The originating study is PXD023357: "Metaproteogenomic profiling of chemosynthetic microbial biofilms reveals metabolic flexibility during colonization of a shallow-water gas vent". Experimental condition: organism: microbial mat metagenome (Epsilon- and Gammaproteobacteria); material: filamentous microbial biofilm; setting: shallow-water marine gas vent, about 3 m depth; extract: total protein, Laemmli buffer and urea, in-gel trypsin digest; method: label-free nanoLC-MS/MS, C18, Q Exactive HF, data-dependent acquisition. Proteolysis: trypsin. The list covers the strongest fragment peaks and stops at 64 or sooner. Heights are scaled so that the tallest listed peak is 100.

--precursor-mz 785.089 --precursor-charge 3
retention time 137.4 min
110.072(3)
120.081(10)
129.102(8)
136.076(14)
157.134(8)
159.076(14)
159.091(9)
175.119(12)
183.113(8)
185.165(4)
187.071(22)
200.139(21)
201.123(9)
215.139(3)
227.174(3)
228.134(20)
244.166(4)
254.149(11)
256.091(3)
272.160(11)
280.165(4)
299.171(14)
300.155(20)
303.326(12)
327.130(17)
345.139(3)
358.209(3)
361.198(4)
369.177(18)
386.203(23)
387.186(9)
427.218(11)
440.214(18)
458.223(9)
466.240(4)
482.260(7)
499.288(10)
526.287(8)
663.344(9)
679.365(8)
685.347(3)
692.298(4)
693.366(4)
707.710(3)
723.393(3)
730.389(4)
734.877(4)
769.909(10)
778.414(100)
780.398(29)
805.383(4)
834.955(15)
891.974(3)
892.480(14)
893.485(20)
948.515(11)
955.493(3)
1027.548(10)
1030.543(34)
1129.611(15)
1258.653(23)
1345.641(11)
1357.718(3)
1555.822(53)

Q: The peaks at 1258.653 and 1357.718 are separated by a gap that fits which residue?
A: The gap equals 99.065 and corresponds to valine (V), which has a residue mass of 99.068.

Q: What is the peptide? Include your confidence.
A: DAISAINIPTVEVHLSNIYQR - high

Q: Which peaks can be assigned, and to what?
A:
* 110.07 = immonium H
* 136.08 = immonium Y
* 159.08 = a2
* 175.12 = y1
* 183.11 = internal-IS-H2O
* 187.07 = b2
* 200.14 = internal-IN-CO
* 201.12 = internal-IS
* 228.13 = internal-IN
* 272.16 = a3
* 299.17 = internal-AIN
* 300.16 = b3
* 369.18 = b4-H2O
* 386.20 = internal-SAIN
* 387.19 = b4
* 427.22 = internal-PTVE
* 440.21 = b5-H2O
* 458.22 = b5
* 466.24 = y3
* 526.29 = internal-PTVEV
* 663.34 = internal-PTVEVH
* 679.37 = y11^2+
* 685.35 = b7
* 693.37 = y5
* 778.41 = y13^2+
* 780.40 = y6
* 834.96 = y14^2+
* 891.97 = y15^2+
* 893.49 = y7
* 948.52 = y16^2+
* 1027.55 = y18^2+
* 1030.54 = y8
* 1129.61 = y9
* 1258.65 = y10
* 1357.72 = y11
* 1555.82 = y13

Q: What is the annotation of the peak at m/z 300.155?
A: The ion observed at m/z 300.155 is b3. It represents the first 3 residues (DAI), charge 1+.